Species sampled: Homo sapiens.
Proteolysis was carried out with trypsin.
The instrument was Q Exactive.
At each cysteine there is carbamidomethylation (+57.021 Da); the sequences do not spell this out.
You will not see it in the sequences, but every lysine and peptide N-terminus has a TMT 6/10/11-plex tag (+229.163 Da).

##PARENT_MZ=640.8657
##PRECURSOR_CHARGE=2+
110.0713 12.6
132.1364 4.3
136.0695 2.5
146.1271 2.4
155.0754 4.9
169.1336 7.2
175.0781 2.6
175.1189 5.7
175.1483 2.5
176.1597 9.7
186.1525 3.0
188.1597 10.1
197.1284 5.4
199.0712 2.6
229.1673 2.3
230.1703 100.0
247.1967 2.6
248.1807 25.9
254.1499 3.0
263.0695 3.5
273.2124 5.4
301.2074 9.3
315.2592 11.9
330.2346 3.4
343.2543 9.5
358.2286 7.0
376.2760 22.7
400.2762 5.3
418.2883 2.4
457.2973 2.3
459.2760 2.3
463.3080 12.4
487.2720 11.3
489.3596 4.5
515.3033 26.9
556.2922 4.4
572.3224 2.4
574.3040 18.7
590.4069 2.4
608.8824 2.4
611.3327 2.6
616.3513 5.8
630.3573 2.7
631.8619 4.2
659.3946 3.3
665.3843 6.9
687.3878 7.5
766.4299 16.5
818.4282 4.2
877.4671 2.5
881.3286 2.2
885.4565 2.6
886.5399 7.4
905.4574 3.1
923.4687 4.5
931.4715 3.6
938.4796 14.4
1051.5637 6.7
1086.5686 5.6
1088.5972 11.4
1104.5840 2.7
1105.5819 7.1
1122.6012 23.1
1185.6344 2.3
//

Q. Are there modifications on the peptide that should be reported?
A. Yes, it bears oxidation on W5.

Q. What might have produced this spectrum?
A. IGDTW[Oxidation]SK
Probability correct: 0.90

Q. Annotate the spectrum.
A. 376.2760 = y1, 463.3080 = y2, 665.3843 = y3, 766.4299 = y4, 938.4796 = y6, 343.2543 = b1, 400.2762 = b2, 515.3033 = b3, 616.3513 = b4, 818.4282 = b5, 905.4574 = b6, 315.2592 = a1, 877.4671 = a6, 631.8619 = precursor-H2O++, 230.1703 = whole tag

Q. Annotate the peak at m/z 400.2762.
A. You are looking at b2 at m/z 400.2762, which corresponds to the first 2 residues (IG), charge 1+.